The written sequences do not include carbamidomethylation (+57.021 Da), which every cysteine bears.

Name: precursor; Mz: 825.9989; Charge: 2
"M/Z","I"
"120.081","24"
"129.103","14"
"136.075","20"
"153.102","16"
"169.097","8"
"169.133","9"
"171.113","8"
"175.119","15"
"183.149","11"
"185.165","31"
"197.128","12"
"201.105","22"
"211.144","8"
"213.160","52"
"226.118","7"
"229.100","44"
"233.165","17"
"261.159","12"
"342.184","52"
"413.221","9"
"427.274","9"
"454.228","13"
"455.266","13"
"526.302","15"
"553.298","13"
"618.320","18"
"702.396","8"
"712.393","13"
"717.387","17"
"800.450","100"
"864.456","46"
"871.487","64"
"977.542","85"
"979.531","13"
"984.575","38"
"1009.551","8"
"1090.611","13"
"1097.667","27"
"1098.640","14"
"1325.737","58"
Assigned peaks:
y7	800.450
y8	871.487
y9	984.575
y10	1097.667
y12	1325.737
b2	213.160
y1-18	129.103
a2	185.165
IPM internal	342.184
PENL internal	454.228
LIPM internal	455.266
PMLLA internal	526.302
PENLV internal	553.298
Peptide matches: {"VLIPMLLAPENLVTK": "highly likely"}
Formula: C77H135N17O20S
Theoretical neutral mass: 1649.9790 Da
Precursor error: +2.6 ppm
Intensity explained: 50%
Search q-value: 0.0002
Species: Apis mellifera
Order taken from the database: V1-L2, P4-M5, P9-K15

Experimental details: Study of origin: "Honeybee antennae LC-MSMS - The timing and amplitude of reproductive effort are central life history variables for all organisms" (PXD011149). Taxonomy: Apis mellifera. Proteolysis: trypsin. Instrument for these spectra: Q Exactive.